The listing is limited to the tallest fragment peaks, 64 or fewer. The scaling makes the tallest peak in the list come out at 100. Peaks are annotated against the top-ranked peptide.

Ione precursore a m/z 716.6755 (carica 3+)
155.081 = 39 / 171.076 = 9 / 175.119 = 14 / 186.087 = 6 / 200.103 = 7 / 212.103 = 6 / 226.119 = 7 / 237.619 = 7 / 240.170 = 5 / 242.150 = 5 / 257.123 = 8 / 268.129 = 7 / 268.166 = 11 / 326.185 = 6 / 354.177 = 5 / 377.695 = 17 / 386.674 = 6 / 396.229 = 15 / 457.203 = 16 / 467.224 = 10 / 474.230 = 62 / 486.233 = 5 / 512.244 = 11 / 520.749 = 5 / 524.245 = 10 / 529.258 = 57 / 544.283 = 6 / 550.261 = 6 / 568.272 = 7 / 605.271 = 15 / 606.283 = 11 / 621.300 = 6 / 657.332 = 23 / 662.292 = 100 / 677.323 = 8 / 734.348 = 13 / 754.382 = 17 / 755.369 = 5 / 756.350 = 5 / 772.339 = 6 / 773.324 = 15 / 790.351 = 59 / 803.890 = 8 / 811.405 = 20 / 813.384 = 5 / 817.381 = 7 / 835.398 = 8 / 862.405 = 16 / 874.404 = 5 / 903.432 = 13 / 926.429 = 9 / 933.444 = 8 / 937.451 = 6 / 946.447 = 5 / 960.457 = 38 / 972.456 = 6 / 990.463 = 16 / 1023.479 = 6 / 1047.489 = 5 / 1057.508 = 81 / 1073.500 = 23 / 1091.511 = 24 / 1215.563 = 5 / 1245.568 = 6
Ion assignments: int GP 155.081, int P(ox)G 171.076, y1 175.119, int QG 186.087, b3 200.103, int AGP 226.119, y4 2+ 237.619, int LQ 242.150, b4 257.123, int GPP(ox) 268.129, int PGL 268.166, a5 326.185, b5 354.177, y7-H2O 2+ 386.674, y4-NH3 457.203, b6 467.224, y4 474.230, y10-NH3 2+ 520.749, b7 524.245, y10 2+ 529.258, y5 605.271, b8 621.300, y6 662.292, b9 734.348, y7-H2O 772.339, y7-NH3 773.324, y7 790.351, y17-H2O 2+ 803.890, b11 862.405, y8 903.432, b12 933.444, y20-H2O 2+ 937.451, y20 2+ 946.447, y9 960.457, b13-H2O 972.456, b13 990.463, y10 1057.508, b14-H2O 1073.500, b14 1091.511
Candidate peptides:
- GAAGPP(ox)GPP(ox)GAAGTPGLQGMP(ox)GER (prob. 0.70)

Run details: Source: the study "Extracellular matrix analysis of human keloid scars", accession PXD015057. Origin (species): Homo sapiens. Recorded for this sample: material: dermis (de-epithelialized skin); extract: 4 M guanidine hydrochloride (integral ECM fraction). Proteolytic enzyme: trypsin. The mass spectrometer used for acquisition was Q Exactive.